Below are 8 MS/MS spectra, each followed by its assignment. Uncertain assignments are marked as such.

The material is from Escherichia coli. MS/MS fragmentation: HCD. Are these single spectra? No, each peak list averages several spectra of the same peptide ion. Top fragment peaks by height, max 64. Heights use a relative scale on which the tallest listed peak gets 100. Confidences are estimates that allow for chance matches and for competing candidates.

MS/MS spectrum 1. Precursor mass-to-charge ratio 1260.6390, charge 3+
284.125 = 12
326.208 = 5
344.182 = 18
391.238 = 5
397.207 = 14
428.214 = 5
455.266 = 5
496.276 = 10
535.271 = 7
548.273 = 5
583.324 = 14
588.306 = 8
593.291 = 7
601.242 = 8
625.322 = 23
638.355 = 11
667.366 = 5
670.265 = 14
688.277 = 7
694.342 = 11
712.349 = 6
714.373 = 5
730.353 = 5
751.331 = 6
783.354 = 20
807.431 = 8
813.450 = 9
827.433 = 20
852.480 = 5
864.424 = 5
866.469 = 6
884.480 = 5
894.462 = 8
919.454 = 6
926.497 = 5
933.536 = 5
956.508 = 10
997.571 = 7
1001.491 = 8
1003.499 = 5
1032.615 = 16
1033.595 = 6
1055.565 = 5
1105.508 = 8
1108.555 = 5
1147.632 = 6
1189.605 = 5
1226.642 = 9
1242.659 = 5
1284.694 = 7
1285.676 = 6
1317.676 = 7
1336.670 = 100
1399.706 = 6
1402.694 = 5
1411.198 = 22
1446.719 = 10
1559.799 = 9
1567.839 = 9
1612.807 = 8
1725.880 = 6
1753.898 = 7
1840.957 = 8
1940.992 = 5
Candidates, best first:
* GM[+15.9949]EVKGIVKN[+0.9840]LTDYGAFVDLGGVDGLLHITDMAWK | highly likely, 90%
Species: Escherichia coli
Fragment matches: 535.27 is y4, 601.24 is b6-NH3, 714.37 is b7-NH3, 751.33 is y6, 813.45 is b8-NH3, 864.42 is y7, 1001.49 is y8, 1055.57 is b10-H2O, 1189.61 is y22²⁺, 1284.69 is y11, 1285.68 is y11+i, 1399.71 is y12, 1402.69 is b13, 1612.81 is y15, 1725.88 is y16, 1840.96 is b17

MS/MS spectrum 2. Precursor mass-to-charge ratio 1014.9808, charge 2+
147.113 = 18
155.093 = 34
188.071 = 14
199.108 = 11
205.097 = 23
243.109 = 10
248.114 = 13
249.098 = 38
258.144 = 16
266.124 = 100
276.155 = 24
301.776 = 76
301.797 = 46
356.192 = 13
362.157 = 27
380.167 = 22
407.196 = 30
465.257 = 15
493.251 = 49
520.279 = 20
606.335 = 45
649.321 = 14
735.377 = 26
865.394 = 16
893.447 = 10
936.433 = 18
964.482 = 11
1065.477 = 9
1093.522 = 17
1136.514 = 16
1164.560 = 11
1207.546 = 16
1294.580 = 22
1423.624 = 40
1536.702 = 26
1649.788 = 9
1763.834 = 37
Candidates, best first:
* HQNLIESAAEASEELMEK | almost certain, 99%
Species: Escherichia coli
Fragment matches: 147.11 is y1, 243.11 is internal-QN, 248.11 is b2-H2O, 249.10 is b2-NH3, 258.14 is y2-H2O, 266.12 is b2, 276.16 is y2, 356.19 is internal-QNL, 362.16 is b3-H2O, 380.17 is b3, 407.20 is y3, 465.26 is a4, 493.25 is b4, 520.28 is y4, 606.34 is b5, 649.32 is y5, 735.38 is b6, 865.39 is y7, 893.45 is b8, 936.43 is y8, 964.48 is b9, 1065.48 is y9, 1093.52 is b10, 1136.51 is y10, 1164.56 is b11, 1207.55 is y11, 1294.58 is y12, 1423.62 is y13, 1536.70 is y14, 1649.79 is y15, 1763.83 is y16

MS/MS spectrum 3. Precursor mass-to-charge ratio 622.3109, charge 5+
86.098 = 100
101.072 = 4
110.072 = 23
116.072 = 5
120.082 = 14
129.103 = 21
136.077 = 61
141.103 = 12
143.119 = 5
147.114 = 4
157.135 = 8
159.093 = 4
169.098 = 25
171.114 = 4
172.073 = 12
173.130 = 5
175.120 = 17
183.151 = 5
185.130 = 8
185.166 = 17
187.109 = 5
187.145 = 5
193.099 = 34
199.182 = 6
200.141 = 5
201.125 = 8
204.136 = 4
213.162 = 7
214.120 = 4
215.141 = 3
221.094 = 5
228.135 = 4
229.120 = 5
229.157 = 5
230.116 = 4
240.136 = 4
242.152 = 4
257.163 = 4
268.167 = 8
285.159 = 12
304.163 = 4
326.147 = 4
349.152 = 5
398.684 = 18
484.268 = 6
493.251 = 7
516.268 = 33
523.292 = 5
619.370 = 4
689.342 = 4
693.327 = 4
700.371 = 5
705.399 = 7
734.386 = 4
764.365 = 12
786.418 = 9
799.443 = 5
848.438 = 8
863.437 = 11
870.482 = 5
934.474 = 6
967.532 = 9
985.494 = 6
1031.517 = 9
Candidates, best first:
* GYGN[+0.9840]LIIIKHNDDYLSAYAHNDTMLVR | about even, 50%
* GYGNLIIIKHN[+0.9840]DDYLSAYAHNDTMLVR | about even, 40%
These differ only in where the modification sits.
Species: Escherichia coli
Fragment matches under the best match: 86.10 is immonium L/I, 110.07 is immonium H, 136.08 is immonium Y, 173.13 is internal-LS-CO, 175.12 is y1, 185.17 is internal-LV-CO, 193.10 is a2, 201.13 is internal-LS, 213.16 is internal-LV, 221.09 is b2, 229.12 is internal-N[+0.9840]L, 257.16 is y2-NH3, 493.25 is y8²⁺, 619.37 is y5, 689.34 is y12²⁺, 734.39 is y6, 848.44 is y7, 985.49 is y8

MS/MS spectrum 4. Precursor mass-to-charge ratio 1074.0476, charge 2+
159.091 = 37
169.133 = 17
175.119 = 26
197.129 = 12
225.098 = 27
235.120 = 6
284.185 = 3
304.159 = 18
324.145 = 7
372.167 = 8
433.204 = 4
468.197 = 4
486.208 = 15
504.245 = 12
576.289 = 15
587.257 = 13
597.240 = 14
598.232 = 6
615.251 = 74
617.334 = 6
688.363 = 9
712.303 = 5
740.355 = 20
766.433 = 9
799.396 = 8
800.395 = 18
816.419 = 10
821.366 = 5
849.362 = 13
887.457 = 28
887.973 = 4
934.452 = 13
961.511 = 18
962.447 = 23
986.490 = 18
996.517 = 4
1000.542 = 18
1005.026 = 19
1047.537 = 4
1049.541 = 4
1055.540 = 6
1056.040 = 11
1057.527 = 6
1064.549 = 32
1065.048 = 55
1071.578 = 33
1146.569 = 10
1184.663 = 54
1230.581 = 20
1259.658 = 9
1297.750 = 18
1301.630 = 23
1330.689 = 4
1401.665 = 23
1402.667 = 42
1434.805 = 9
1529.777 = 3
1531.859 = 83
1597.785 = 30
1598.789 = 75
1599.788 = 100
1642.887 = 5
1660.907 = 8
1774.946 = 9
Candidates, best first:
* HSFN[+0.9840]EPHILAIAQAIAEER | almost certain, 99%
Species: Escherichia coli
Fragment matches: 175.12 is y1, 225.10 is b2, 304.16 is y2, 372.17 is b3, 433.20 is y3, 504.25 is y4, 688.36 is y6, 766.43 is y14²⁺, 799.40 is y7-NH3, 816.42 is y7, 887.46 is y8, 996.52 is y18-H2O²⁺, 1000.54 is y9, 1065.05 is precursor-H2O²⁺, 1071.58 is y10, 1184.66 is y11, 1297.75 is y12, 1434.81 is y13, 1531.86 is y14, 1642.89 is y15-H2O, 1660.91 is y15

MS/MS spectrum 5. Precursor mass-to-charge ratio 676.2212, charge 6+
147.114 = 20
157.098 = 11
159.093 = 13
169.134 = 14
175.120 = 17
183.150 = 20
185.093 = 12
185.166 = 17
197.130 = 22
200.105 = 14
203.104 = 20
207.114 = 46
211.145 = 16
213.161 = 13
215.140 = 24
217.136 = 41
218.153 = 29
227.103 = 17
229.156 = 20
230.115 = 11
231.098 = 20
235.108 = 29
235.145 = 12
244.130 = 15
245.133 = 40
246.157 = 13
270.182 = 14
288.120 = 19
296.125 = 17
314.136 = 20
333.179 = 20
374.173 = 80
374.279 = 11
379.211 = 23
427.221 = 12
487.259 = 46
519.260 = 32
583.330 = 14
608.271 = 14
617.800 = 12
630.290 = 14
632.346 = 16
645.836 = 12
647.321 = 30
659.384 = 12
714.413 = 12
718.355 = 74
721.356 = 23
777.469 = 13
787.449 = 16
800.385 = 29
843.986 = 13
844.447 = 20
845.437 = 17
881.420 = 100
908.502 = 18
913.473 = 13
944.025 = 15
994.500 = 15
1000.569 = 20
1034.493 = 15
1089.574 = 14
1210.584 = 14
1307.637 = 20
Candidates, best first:
* GLAHPLKPVVLLGSNGLTEGVLAEIEQALEHHELIKVK | about even, 60%
Fragment matches: 147.11 is y1, 229.16 is y2-NH3, 374.28 is y3, 379.21 is b4, 714.41 is y12-NH3²⁺, 777.47 is b16²⁺, 787.45 is y13²⁺, 843.99 is y14²⁺, 908.50 is y15²⁺, 944.03 is y16²⁺, 1000.57 is y17²⁺

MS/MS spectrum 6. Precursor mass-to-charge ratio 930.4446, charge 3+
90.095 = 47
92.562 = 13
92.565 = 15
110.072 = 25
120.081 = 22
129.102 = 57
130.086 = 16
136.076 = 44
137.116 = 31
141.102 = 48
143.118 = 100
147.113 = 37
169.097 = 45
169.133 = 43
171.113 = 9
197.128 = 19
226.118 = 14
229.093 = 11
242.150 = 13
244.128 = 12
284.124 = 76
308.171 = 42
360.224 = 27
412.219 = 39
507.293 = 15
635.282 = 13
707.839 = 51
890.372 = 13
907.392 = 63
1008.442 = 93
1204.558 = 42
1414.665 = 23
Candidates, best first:
* GIPADKISARGMGESN[+0.9840]PVTGNTC[+57.0215]DNVK | highly likely, 90%
Species: Escherichia coli
Fragment matches: 129.10 is y1-H2O, 130.09 is y1-NH3, 143.12 is a2, 147.11 is y1, 171.11 is b2, 284.12 is internal-PAD, 360.22 is y3, 412.22 is internal-PADK, 635.28 is y5, 890.37 is y8-NH3, 907.39 is y8, 1008.44 is y9, 1204.56 is y11

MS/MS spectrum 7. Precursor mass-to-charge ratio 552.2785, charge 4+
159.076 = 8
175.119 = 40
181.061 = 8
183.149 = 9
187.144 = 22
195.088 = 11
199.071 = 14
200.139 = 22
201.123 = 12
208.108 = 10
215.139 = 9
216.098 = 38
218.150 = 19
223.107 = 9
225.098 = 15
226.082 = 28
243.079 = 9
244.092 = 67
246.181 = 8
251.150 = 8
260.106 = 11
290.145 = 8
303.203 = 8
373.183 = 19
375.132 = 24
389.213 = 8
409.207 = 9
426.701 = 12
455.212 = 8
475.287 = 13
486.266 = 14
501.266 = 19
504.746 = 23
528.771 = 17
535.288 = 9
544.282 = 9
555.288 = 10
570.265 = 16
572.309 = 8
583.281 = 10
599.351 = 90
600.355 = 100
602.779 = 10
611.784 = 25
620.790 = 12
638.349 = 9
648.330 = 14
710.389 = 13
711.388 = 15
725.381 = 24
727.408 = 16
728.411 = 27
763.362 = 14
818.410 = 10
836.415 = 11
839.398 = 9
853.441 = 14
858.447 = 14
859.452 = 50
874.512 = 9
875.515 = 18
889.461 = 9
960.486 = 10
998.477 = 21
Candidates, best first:
* HSGIGREN[+0.9840]GVMTLQSYTQVK | almost certain, 99%
Species: Escherichia coli
Fragment matches: 225.10 is b2, 246.18 is y2, 426.70 is b8²⁺, 455.21 is b9²⁺, 475.29 is y4, 504.75 is b10²⁺, 570.27 is b11²⁺, 611.78 is b12-H2O²⁺, 620.79 is b12²⁺, 638.35 is y5, 725.38 is y6, 836.42 is y7-NH3, 853.44 is y7

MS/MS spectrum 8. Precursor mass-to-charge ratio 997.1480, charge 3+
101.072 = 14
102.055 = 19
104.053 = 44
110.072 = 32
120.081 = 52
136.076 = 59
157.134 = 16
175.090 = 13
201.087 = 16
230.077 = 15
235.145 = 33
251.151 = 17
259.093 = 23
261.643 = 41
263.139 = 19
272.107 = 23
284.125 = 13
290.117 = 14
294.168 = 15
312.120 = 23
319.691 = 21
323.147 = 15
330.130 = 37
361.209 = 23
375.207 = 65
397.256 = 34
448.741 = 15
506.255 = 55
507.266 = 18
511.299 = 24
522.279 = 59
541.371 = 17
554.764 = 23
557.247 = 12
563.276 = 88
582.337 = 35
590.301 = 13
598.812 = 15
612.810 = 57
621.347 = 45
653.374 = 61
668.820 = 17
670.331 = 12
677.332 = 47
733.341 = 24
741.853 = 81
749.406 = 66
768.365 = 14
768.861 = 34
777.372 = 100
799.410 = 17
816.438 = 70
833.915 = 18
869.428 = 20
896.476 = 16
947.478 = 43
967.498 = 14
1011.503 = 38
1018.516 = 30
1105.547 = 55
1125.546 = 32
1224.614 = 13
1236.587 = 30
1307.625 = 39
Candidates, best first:
* HRLDVQFDNVEEAIAM[+15.9949]SAMYAANHLK | almost certain, 99%
Species: Escherichia coli
Fragment matches: 101.07 is immonium Q, 102.06 is immonium E, 104.05 is immonium M, 110.07 is immonium H, 120.08 is immonium F, 136.08 is immonium Y, 201.09 is internal-EA, 230.08 is internal-DN, 251.15 is internal-HL, 259.09 is internal-EE, 261.64 is b4²⁺, 272.11 is internal-SAM-H2O, 290.12 is internal-SAM, 294.17 is b2, 312.12 is internal-EEA-H2O, 323.15 is internal-ANH, 330.13 is internal-EEA, 375.21 is b6²⁺, 397.26 is y3, 448.74 is b7²⁺, 506.26 is b8²⁺, 511.30 is y4, 522.28 is b4, 554.76 is b9-NH3²⁺, 563.28 is b9²⁺, 582.34 is y5, 612.81 is b10²⁺, 621.35 is b5, 653.37 is y6, 668.82 is b11-NH3²⁺, 677.33 is b11²⁺, 733.34 is b12-NH3²⁺, 741.85 is b12²⁺, 749.41 is b6, 768.37 is b13-H2O²⁺, 768.86 is b13-NH3²⁺, 777.37 is b13²⁺, 799.41 is y7-NH3, 816.44 is y7, 833.92 is b14²⁺, 869.43 is b15²⁺, 896.48 is b7, 947.48 is y8, 1011.50 is b8, 1018.52 is y9, 1105.55 is y10, 1125.55 is b9, 1224.61 is b10